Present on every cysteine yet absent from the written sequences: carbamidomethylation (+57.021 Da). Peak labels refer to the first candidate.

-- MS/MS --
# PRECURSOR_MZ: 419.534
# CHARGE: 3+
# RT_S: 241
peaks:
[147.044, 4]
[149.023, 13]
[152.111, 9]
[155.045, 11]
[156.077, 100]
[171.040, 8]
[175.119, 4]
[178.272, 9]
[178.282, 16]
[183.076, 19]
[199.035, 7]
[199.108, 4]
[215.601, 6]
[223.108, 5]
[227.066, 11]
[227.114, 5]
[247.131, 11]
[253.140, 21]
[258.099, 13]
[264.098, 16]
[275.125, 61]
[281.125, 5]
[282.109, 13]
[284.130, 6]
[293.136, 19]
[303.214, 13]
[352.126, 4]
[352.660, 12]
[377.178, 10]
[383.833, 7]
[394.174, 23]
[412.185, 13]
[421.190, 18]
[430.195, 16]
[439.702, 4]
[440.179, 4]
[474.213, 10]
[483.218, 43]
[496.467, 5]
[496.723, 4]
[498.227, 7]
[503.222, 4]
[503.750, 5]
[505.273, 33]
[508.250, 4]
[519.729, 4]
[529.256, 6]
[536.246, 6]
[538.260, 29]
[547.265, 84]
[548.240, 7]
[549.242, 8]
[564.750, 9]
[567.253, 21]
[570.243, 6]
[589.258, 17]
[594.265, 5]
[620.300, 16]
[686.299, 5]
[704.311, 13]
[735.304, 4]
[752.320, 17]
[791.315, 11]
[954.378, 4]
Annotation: y2^2 at 152.11; a2 at 223.11; y4^2 at 253.14; y2 at 303.21; y6-17^2 at 352.66; y8^2 at 503.75; y4 at 505.27; a4 at 508.25; b4 at 536.25; y9-18^2 at 538.26; y9^2 at 547.27; y5 at 620.30; b6 at 752.32; b8 at 954.38
Likeliest peptide: YSRETDSDRK
Match confidence: 99%
Theoretical neutral mass: 1255.5793 Da
Share of listed intensity explained: 28%
Bonds covered: 6 of 9
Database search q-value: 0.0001
Protein: RNA-binding protein 6 (RBM6, P78332)
Order not shown by the fragments: R3-E4, S7-D8, R9-K10

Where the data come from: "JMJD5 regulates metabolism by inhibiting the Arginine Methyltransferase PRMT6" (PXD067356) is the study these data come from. The study covers Homo sapiens and Mus musculus. Recorded for this sample: genotype: JMJD5 wild type. The peptides result from digestion with trypsin. The instrument was Orbitrap Fusion Lumos, and the fragmentation method was HCD.